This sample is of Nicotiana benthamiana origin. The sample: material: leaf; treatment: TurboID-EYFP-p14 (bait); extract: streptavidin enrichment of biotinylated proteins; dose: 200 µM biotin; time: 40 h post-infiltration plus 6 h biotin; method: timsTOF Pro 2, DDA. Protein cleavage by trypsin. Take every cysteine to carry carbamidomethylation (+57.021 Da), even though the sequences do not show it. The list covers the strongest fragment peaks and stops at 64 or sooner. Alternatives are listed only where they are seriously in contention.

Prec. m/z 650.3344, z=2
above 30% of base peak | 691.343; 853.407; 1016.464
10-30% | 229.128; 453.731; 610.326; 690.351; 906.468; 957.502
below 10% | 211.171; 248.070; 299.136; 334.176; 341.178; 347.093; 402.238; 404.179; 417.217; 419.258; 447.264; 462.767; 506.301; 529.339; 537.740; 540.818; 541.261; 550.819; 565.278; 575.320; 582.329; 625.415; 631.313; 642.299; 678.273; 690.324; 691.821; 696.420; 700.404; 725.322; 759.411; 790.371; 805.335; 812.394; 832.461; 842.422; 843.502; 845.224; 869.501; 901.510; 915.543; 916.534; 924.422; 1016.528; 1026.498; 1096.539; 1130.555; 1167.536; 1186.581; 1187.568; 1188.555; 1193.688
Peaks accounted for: 229.13 y2-NH3 | 334.18 int GIY | 447.26 b4 | 565.28 y9++ | 575.32 y5 | 582.33 a5 | 610.33 b5 | 690.35 y6 | 812.39 b7 | 853.41 y7 | 1016.46 y8 | 1186.58 y10
Assignment: IGIYYDSIEAR
Est. probability: 99%
PTMs: none; Theoretical neutral mass: 1298.6507 Da; Error: +2.8 ppm; Share of listed intensity explained: 48%; Bond coverage: 7 of 10; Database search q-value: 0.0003